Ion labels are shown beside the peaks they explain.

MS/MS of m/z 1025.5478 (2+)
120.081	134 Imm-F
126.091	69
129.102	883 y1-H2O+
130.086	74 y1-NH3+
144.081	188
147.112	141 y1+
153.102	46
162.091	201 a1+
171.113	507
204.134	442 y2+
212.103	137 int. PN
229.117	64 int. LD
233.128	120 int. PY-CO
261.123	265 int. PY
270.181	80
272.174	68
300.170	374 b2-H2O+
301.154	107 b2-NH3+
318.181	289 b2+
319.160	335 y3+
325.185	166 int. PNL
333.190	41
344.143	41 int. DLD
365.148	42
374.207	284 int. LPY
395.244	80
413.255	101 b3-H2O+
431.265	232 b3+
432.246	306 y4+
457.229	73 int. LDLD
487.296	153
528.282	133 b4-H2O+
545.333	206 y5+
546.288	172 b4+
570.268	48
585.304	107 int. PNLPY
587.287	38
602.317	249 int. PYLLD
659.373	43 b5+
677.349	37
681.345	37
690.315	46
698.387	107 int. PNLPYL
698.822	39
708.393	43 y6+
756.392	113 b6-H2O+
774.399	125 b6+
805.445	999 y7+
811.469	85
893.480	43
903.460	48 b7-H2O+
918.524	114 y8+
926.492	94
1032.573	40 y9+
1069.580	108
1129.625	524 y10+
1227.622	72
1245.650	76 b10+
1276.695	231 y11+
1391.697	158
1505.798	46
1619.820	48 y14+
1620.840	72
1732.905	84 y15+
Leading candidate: (ac)-FKLDLDFPNLPYLLDGK
Confidence: fairly high
Alternatives: -
PTMs: acetylation on the N-terminus; Precursor mass error: -0.6 ppm; Intensity explained: 79%; Bond coverage: 15 of 16; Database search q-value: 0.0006; Species: Homo sapiens; Observed mass: 2049.081 Da

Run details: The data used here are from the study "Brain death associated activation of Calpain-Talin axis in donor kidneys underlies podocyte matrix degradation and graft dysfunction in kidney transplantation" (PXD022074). The analysed material came from Homo sapiens. Sample conditions: run type: fraction series; material: kidney cortex biopsy, pooled; fraction: gel slice 19. The proteins were cleaved with trypsin. Run on Q Exactive HF.